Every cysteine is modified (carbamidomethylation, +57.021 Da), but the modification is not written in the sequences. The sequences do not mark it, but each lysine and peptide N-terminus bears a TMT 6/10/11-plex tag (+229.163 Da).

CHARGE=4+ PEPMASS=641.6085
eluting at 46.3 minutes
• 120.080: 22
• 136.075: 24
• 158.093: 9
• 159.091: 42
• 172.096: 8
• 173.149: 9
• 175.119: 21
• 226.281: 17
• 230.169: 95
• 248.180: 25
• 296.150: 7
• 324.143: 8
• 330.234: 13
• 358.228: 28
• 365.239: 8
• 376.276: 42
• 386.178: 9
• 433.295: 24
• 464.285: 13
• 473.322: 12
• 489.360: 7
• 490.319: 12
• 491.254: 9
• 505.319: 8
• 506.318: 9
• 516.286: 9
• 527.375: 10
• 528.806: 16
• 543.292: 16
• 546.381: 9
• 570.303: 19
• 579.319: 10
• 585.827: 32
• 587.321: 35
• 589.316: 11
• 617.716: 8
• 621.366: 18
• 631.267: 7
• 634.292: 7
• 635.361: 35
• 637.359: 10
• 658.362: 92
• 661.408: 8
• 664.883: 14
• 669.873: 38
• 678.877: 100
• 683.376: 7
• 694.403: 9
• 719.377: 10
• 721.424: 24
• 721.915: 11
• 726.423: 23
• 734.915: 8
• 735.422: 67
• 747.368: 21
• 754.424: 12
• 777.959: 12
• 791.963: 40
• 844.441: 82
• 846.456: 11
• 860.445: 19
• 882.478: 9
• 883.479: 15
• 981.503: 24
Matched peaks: 175.119 [y1] | 516.286 [y4] | 587.321 [y5] | 658.362 [y6] | 844.441 [y7] | 981.503 [y8] | 491.254 [y8 2+] | 358.228 [b1] | 570.303 [b3] | 464.285 [b4 2+] | 528.806 [b5 2+] | 585.827 [b6 2+] | 635.361 [b7 2+] | 678.877 [b8 2+] | 735.422 [b9 2+] | 791.963 [b10 2+] | 683.376 [b14 3+] | 158.093 [y1-NH3] | 386.178 [y3-NH3] | 669.873 [b8-H2O 2+] | 726.423 [b9-H2O 2+] | 330.234 [a1] | 637.359 [precursor-NH3 4+] | 296.150 [int(HW-CO)] | 324.143 [int(HW)] | 159.091 [Imm-W] | 230.169 [intact tag]
Putative peptide: QPDKENVSLLHWAAINNR, 99%
Elemental formula: C108[13C]8H185N31[15N]2O32
Error: -0.9 ppm
Observed mass: 2562.405 Da
Order not fixed by the main ion series: P2-D3, I15-N17

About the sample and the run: The biological material was derived from Homo sapiens. Experimental condition: strain: SaOS-2; material: osteosarcoma cells; tmt mix: MST4 overexpression and empty vector control, three replicates each. For digestion, trypsin was used. Spectra were recorded on Orbitrap Fusion using HCD fragmentation.